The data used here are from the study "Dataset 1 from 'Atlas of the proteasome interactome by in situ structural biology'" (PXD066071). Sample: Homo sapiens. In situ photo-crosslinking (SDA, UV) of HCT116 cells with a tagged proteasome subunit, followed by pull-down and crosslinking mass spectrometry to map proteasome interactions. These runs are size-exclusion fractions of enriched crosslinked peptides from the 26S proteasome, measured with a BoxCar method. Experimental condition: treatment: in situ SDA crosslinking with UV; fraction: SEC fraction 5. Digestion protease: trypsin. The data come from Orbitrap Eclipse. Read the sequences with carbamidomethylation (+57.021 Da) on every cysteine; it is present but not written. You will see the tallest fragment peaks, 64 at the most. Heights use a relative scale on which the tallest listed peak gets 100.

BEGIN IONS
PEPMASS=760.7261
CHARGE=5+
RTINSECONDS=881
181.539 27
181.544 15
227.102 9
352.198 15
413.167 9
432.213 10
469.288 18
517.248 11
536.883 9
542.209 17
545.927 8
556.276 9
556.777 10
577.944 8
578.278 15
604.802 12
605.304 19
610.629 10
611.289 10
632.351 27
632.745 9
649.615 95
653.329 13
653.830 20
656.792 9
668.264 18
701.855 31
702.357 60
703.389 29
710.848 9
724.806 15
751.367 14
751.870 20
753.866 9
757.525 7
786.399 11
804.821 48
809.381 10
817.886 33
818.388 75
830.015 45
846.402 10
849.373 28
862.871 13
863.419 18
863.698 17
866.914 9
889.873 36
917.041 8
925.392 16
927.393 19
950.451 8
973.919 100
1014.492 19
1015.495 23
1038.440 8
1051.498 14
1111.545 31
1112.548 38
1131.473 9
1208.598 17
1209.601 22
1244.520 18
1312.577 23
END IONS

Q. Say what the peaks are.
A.
y10++	632.745
y11++ +A	668.264
y12++ +L	724.806
y13++ +C	804.821
y13+++	536.883
y15++ +GI	889.873
y16++ +A	925.392
y17++ +P	973.919
y17+++	649.615
y18++ +E	1038.440
y20++ +GE	1131.473
y22++ +PE	1244.520
y22+++	830.015
y23+++ +T	863.698
y24+++ +C	917.041
b4	469.288
b5 +Y	632.351
b6 +A	703.389
b6++	352.198
b7 +C	863.419
b7++	432.213
b8 +S	950.451
b9 +T	1051.498
b11 +CT	1312.577
b11++	656.792
b15++	862.871
b16++ +E	927.393
b9-H2O++	517.248
int(PE)	227.102
int(PEGE)	413.167
int(PEGEE)	542.209

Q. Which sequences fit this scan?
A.
  RQALYACSTCTPEGEEPAGICLACSYECHGSHK (firm, 99%)